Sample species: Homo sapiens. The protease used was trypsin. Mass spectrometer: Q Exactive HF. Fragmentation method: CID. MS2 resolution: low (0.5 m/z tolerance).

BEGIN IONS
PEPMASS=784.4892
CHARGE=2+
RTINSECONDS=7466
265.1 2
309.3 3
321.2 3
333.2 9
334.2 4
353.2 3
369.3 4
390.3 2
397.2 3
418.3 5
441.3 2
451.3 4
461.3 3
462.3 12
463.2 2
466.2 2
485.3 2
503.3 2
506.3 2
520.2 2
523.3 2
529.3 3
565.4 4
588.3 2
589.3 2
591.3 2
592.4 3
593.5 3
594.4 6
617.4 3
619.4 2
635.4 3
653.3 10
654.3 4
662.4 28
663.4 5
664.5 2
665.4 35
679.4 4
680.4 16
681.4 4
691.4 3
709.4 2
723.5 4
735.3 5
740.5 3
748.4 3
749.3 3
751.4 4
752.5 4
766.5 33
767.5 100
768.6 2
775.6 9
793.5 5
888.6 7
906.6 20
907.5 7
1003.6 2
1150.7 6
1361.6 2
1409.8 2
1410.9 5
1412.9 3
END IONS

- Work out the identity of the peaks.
  a1 = 390.3, b1 = 418.3, y1 = 451.3, y3 or b3-H2O = 662.4, b3 = 680.4, b3 isotope = 681.4, b4 = 793.5, b5 = 906.6, b5 isotope = 907.5, y7 = 1150.7

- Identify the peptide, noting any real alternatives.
    [TMTpro]-IFDLLPNK[TMTpro] [high, 99%]